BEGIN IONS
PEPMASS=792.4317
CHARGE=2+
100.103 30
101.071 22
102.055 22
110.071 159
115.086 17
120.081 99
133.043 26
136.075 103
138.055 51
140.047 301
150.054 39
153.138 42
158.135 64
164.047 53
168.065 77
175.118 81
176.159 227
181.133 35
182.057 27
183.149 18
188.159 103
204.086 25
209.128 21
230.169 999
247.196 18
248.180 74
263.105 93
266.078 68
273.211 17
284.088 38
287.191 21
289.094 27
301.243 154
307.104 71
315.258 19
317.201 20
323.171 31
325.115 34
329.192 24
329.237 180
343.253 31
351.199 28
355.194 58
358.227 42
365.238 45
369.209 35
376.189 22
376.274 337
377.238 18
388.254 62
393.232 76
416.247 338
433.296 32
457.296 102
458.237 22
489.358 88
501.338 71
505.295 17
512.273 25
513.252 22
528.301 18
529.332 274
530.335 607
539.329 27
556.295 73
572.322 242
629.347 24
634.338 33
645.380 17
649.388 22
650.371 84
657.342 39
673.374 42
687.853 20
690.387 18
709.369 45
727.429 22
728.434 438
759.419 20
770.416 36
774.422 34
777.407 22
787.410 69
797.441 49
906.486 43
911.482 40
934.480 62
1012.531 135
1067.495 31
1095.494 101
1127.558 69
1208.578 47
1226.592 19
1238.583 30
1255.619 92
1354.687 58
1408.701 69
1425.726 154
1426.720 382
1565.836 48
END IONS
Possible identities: unknown
Precursor neutral mass: 1582.849 Da

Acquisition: Sample origin: Nematostella vectensis. Sample conditions: material: decellularized mesoglea (extracellular matrix). Proteins were subjected to digestion with trypsin. The mass spectrometer used for acquisition was Q Exactive.